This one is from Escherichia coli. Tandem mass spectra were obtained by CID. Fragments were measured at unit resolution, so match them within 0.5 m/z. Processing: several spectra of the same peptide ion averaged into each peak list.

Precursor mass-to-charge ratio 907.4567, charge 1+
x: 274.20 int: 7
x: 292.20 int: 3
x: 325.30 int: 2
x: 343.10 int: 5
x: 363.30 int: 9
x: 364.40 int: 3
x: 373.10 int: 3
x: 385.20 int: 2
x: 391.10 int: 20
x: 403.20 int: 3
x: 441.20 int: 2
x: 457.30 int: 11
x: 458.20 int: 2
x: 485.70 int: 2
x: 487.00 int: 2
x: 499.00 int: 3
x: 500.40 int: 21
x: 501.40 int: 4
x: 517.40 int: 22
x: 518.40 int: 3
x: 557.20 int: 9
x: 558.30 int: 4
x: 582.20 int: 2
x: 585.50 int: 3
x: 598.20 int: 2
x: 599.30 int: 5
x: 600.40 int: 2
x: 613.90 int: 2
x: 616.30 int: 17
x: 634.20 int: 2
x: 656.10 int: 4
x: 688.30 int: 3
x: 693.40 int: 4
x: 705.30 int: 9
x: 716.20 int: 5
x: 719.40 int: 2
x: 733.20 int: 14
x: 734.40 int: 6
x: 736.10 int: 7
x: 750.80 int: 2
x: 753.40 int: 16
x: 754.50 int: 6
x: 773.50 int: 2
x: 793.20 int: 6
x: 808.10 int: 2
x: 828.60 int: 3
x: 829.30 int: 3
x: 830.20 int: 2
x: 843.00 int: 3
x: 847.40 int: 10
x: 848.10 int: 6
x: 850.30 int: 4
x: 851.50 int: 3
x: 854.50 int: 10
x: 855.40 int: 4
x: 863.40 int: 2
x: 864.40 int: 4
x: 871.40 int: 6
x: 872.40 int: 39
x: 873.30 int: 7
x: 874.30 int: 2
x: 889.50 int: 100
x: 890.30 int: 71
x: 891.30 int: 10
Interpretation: GPHVPNMR [99%]
Modified residues: none
Formula: C38H62N14O10S
Explained intensity: 39%
Bonds covered: 4 of 7
Protein match: Threonine--tRNA ligase (thrS, P0A8M3)
Location: 184-191
Peak annotations: a4 363.30, b4 391.10, y4 517.40, y4 iso1 518.40, y5 616.30, a7 705.30, b7 733.20, y6 753.40, y6 iso1 754.50, p-H2O 889.50